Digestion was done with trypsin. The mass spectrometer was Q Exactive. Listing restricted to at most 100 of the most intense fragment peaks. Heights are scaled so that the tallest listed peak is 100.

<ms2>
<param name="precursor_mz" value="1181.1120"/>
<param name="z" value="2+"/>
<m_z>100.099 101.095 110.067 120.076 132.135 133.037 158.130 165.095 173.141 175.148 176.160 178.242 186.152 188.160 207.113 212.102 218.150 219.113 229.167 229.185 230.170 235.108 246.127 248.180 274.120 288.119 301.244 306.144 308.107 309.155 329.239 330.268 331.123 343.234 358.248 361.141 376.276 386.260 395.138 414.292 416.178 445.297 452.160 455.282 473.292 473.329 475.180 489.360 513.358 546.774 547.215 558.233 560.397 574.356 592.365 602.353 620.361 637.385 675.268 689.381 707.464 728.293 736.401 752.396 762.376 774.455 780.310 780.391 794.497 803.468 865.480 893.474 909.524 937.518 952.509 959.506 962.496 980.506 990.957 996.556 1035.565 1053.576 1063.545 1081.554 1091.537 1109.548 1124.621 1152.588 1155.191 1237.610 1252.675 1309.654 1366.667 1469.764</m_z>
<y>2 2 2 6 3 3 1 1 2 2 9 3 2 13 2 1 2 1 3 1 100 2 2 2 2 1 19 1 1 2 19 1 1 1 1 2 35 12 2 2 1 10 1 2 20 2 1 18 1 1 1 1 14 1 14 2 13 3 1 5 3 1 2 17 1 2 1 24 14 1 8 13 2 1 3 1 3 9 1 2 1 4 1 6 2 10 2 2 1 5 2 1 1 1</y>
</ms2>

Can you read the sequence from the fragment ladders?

At charge 2+, a precursor m/z of 1181.1120 gives a neutral mass of 2360.209 Da.

y ladder, read from the C-terminal end, beginning with water plus a proton (19.018):
y1 376.276: +357.258 = K(+229.16)
y2 489.360: +113.084 = L/I
y3 560.397: +71.037 = A
y4 707.464: +147.067 = F
y5 794.497: +87.033 = S
y6 909.524: +115.027 = D
y7 996.556: +87.032 = S
y8 1053.576: +57.020 = G
y9 1124.621: +71.045 = A
y? 1252.675: +128.054 = a gap that fits Q, or A + G (order open)
From the last y ion to the intact peptide (MH+): 1108.54 = a gap of unknown composition

b series read N-terminus first; origin at a proton (1.007):
b1 329.239: +328.232 = V with the terminal +229.16
b2 386.260: +57.021 = G
b3 473.292: +87.032 = S
b4 620.361: +147.069 = F
b5 780.391: +160.030 = C(+57.02)
b6 893.474: +113.083 = L/I
b7 980.506: +87.032 = S
b8 1109.548: +129.042 = E
b? 1237.610: +128.062 = a gap that fits Q, or A + G (order open)

Combined: [TMT6plex]-VGSFC[Carbamidomethyl]LSE{128.062}AGSDSFALK[TMT6plex]. These steps give only the mass of each gap. L stands for leucine or isoleucine, which have the same mass.

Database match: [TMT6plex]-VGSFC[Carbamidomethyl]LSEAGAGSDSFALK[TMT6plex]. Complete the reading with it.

The gap of 128.062 is AG, calculated 128.059.
Calculated mass 2360.209 Da; observed 2360.209 Da.

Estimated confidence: 99%
Fragment ions: 207.113 SF-CO internal, 219.113 FA internal, 230.170 cleaved tag, 235.108 SF internal, 246.127 C[Carbamidomethyl]L-CO internal, 274.120 C[Carbamidomethyl]L internal, 288.119 SEA internal, 301.244 a1, 306.144 SFA internal, 308.107 FC[Carbamidomethyl] internal, 329.239 b1, 331.123 AGSD internal, 376.276 y1, 386.260 b2, 395.138 SFC[Carbamidomethyl] internal, 445.297 a3, 452.160 GSFC[Carbamidomethyl] internal, 455.282 b3-H2O, 473.292 b3, 489.360 y2, 560.397 y3, 592.365 a4, 602.353 b4-H2O, 620.361 b4, 707.464 y4, 752.396 a5, 762.376 b5-H2O, 780.391 b5, 794.497 y5, 865.480 a6, 893.474 b6, 909.524 y6, 952.509 a7, 962.496 b7-H2O, 980.506 b7, 996.556 y7, 1035.565 y8-H2O, 1053.576 y8, 1081.554 a8, 1091.537 b8-H2O, 1109.548 b8, 1124.621 y9, 1237.610 b10, 1252.675 y11